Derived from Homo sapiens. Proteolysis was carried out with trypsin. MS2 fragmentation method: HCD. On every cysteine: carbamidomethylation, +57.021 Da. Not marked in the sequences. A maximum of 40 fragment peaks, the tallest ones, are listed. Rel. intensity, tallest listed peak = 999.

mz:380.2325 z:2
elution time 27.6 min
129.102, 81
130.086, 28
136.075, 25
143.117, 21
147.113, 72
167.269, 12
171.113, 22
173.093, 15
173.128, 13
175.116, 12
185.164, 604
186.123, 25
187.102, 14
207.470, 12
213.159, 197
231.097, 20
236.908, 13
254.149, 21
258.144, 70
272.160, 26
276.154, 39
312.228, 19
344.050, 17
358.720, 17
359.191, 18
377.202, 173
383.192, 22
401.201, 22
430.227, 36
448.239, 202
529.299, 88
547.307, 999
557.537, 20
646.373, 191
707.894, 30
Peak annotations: 129.102 y(1)-H2O | 130.086 y(1)-NH3 | 143.117 internal VA-CO | 147.113 y(1) | 171.113 internal VA | 173.093 internal AT | 185.164 a(2) | 213.159 b(2) | 231.097 internal TE | 254.149 internal VAT-H2O | 258.144 y(2)-H2O | 272.160 internal VAT | 276.154 y(2) | 312.228 b(3) | 359.191 y(3)-H2O | 377.202 y(3) | 401.201 internal VATE | 430.227 y(4)-H2O | 448.239 y(4) | 529.299 y(5)-H2O | 547.307 y(5) | 646.373 y(6)
Best candidate: LVVATEK - 99%
Formula: C34H62N8O11; Calculated monoisotopic mass: 758.4538 Da; Error: -4.4 ppm; Bonds covered: 6 of 6; From protein: ER membrane protein complex subunit 1 (EMC1, Q8N766); Taxon: Homo sapiens; Measured neutral mass: 758.450 Da; Stretches of unproven order: none